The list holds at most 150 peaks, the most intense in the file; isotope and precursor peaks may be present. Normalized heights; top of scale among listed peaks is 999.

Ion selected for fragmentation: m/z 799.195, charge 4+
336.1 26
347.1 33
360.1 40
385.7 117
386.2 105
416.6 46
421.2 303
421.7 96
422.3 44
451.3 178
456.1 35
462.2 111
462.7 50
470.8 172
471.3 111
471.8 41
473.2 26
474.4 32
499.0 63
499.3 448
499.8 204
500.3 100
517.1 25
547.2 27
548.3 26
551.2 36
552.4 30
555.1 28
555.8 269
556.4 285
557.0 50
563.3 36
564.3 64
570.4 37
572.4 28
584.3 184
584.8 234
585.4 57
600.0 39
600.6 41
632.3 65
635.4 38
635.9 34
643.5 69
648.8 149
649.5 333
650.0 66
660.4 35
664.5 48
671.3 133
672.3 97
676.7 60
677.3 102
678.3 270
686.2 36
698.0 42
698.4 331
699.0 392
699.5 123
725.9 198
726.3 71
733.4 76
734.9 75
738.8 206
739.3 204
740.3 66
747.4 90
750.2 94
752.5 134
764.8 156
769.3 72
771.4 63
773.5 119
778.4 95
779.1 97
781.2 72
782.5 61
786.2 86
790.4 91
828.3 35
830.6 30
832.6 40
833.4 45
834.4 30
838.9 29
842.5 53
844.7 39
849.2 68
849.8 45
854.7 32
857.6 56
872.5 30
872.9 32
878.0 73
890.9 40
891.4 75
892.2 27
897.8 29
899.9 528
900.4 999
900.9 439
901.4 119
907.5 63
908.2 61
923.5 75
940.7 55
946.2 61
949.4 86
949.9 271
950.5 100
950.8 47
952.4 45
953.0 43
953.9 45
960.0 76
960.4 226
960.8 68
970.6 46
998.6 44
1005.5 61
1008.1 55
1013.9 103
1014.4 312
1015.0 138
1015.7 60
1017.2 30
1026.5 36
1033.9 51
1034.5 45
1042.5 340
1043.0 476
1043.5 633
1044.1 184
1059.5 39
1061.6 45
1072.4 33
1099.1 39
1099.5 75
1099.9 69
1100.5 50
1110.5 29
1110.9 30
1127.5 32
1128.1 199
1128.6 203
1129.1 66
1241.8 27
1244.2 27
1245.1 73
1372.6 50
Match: [+304.2071]-APVVVAVGLGEVPEK[+304.2071]DETYGTDALR
P(correct): 0.90
Modified residues: a TMTpro tag on the N-terminus and a TMTpro tag on K15 | Elemental formula: C130[13C]14H235N31[15N]4O45 | Intensity explained: 20% | Bonds covered: 10 of 24 | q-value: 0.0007 | From protein: Probable cytosol aminopeptidase (pepA, A0A291Q6F0) | Location: 77-101 | Species: Streptomyces formicae
Fragment assignments: y4 = 474.4 | y6 = 632.3 | y13^2 = 900.4 | y14^2 = 949.9 | y15^2 = 1014.4 | y16^2 = 1043.0 | b3 = 572.4 | b4 = 671.3 | b8^2 = 499.3 | b12^2 = 698.4 | b13^2 = 747.4 | b5-H2O or y18^3 = 752.5

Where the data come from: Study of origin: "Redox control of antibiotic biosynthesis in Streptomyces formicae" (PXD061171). Taxonomy: Streptomyces formicae. The protease used was trypsin. Measured on Orbitrap Eclipse (CID). MS2 resolution: low (0.5 m/z tolerance).